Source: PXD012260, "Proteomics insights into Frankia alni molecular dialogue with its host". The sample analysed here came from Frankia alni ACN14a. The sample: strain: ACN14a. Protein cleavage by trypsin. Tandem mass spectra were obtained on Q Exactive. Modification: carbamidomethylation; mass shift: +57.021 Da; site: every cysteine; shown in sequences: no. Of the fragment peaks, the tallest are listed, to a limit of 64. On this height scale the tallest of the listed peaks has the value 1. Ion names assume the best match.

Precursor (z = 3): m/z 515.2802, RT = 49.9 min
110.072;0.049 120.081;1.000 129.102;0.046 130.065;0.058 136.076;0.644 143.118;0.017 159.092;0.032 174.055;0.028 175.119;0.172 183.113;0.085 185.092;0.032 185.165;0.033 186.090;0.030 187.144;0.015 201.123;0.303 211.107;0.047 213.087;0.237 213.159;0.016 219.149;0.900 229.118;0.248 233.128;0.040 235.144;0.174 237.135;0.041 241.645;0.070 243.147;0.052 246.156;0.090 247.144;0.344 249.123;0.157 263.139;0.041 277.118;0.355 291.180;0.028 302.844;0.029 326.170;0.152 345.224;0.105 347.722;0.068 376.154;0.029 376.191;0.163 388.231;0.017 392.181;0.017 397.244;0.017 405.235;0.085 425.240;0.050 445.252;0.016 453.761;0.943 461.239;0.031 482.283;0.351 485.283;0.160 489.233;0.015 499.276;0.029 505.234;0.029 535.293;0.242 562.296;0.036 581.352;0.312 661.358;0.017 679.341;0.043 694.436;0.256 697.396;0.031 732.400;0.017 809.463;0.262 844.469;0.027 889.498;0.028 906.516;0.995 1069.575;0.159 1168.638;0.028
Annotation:
y1 +R	175.119
y2 +A	246.156
y3 +V	345.224
y4 +H	482.283
y4 2+	241.645
y5 +V	581.352
y5 2+	291.180
y6 +I	694.436
y6 2+	347.722
y7 +D	809.463
y7 2+	405.235
y8 +P	906.516
y8 2+	453.761
y9 +Y	1069.575
y9 2+	535.293
y10 +V	1168.638
b2 +VF	247.144
b3 +E	376.191
y8-NH3 2+	445.252
a2	219.149
internal-PD-CO	185.092
internal-IV-CO	185.165
internal-EV-CO	201.123
internal-EV-H2O	211.107
internal-PD	213.087
internal-IV	213.159
internal-EV	229.118
internal-VY-CO	235.144
internal-VH	237.135
internal-FE-CO	249.123
internal-VY	263.139
internal-FE	277.118
internal-PDI	326.170
internal-EVY	392.181
internal-PDIV	425.240
internal-EVYP	489.233
internal-PDIVH	562.296
imm(H)	110.072
imm(F)	120.081
imm(Y)	136.076
Call: VFEVYPDIVHVAR
Chance of being right: 99%
Elemental formula: C73H110N18O19
Intensity explained: 91%
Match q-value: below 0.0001
Source protein: S-adenosyl methyltransferase (FRAAL0152, Q0RUB2)
Residues: 55-67
Protein's organism: Frankia alni
Neutral mass: 1542.819 Da
Order taken from the database: V1-F2